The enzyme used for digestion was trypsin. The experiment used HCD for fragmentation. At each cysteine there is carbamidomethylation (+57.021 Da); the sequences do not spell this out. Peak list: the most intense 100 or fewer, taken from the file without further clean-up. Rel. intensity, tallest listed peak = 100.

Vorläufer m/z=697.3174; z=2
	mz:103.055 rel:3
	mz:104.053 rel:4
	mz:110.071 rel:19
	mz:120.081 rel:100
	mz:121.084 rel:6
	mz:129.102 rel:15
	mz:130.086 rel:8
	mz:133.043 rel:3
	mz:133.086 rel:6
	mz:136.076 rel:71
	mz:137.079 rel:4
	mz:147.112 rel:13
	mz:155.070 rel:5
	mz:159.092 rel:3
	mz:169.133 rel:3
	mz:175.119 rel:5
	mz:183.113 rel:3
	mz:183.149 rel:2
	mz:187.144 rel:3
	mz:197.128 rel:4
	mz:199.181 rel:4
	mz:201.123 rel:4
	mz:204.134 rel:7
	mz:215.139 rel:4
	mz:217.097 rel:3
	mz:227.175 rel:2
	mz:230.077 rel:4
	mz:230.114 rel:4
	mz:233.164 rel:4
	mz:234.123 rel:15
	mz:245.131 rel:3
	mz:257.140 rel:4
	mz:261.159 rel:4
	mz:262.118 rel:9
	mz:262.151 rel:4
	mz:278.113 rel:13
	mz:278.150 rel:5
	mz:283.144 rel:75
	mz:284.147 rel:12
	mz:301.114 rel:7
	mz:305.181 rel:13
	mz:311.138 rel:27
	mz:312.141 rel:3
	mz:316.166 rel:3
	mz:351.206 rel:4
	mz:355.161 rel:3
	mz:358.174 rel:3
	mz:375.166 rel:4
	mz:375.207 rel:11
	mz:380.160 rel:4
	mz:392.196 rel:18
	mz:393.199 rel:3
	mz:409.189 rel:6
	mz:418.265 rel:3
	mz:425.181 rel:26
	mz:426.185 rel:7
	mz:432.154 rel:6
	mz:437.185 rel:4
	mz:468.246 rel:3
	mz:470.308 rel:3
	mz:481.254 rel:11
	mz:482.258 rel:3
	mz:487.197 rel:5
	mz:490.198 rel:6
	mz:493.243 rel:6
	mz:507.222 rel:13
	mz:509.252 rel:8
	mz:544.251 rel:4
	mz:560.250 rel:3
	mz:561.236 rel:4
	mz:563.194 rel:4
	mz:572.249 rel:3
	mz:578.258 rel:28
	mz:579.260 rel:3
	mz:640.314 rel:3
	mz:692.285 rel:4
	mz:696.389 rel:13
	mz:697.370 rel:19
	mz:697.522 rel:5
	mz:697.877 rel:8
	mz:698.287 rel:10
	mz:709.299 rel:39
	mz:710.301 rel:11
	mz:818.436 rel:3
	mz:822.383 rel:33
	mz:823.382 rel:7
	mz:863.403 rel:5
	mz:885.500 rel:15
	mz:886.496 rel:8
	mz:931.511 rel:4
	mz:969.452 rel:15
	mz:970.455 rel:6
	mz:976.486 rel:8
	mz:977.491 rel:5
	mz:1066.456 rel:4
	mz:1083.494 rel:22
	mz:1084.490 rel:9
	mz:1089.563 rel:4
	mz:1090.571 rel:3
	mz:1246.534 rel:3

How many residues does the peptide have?
It contains 11 residues.

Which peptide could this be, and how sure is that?
1) FYNFLMADNMK (confidence 99%)

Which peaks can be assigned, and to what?
immonium M 104.053, immonium F 120.081, immonium F isotope 121.084, y(1)-H2O+ 129.102, y(1)-NH3+ 130.086, immonium Y 136.076, immonium Y isotope 137.079, y(1)+ 147.112, DN internal 230.077, FL-CO internal 233.164, NF-CO internal 234.123, LM internal 245.131, FL internal 261.159, NF internal 262.118, YN internal 278.113, y(2)+ 278.150, a(2)+ 283.144, a(2)+ isotope 284.147, ADN internal 301.114, b(2)+ 311.138, b(2)+ isotope 312.141, LMA internal 316.166, y(3)-NH3+ 375.166, y(3)+ 392.196, y(3)+ isotope 393.199, b(3)+ 425.181, b(3)+ isotope 426.185, MADN internal 432.154, y(4)-NH3+ 490.198, y(4)+ 507.222, a(4)+ 544.251, y(5)-H2O+ 560.250, y(5)-NH3+ 561.236, b(4)+ 572.249, y(5)+ 578.258, y(5)+ isotope 579.260, y(6)+ 709.299, y(6)+ isotope 710.301, y(7)+ 822.383, y(7)+ isotope 823.382, y(8)+ 969.452, y(8)+ isotope 970.455, y(9)+ 1083.494, y(9)+ isotope 1084.490